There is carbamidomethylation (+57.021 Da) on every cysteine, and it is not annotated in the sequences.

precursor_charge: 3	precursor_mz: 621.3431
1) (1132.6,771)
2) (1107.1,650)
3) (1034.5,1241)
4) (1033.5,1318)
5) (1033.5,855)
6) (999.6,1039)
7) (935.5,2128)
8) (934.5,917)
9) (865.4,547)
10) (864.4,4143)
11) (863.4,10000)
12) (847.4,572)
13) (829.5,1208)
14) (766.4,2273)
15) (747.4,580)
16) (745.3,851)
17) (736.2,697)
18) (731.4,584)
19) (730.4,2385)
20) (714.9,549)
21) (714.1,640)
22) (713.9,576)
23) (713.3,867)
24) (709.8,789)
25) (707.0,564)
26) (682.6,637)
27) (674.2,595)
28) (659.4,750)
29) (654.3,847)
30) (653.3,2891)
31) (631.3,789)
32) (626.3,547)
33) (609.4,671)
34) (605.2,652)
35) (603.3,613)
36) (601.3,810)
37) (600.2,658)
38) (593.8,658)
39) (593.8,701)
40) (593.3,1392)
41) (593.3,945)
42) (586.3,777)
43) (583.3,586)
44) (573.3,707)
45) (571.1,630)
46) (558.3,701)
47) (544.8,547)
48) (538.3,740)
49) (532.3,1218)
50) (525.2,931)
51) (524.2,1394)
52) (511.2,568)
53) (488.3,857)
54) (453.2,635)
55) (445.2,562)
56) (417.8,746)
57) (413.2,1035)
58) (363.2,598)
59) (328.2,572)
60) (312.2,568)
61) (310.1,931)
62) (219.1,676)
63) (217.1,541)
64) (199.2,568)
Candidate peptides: {"FAVVALQ[Deamidated]VVAPLEYWR": "99%"}
Mods: deamidation on Q7 | Formula: C91H136N20O22 | Intensity explained: 52% | Measured neutral mass: 1861.007 Da
Marked peaks:
  863.4 y6
  864.4 y6+i
  653.3 y4
  730.4 b7
  766.4 y5
  524.2 y3
  1033.5 y8
  829.5 b8
  999.6 b10
  934.5 y7
  713.3 b7-NH3
  488.3 b5
  654.3 y4+i
  601.3 b6
  631.3 y10(2+)
  1132.6 y9
  573.3 a6
  219.1 b2
  583.3 b6-H2O
  731.4 b7+i

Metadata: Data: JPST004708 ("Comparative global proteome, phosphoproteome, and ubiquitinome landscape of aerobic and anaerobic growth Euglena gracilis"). Sample organism: Euglena gracilis. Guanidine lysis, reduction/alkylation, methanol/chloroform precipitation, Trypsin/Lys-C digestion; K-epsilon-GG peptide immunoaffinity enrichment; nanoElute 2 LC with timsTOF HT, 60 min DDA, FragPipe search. Protein digestion was performed with trypsin. The fragment scans are low resolution (about ±0.5 m/z).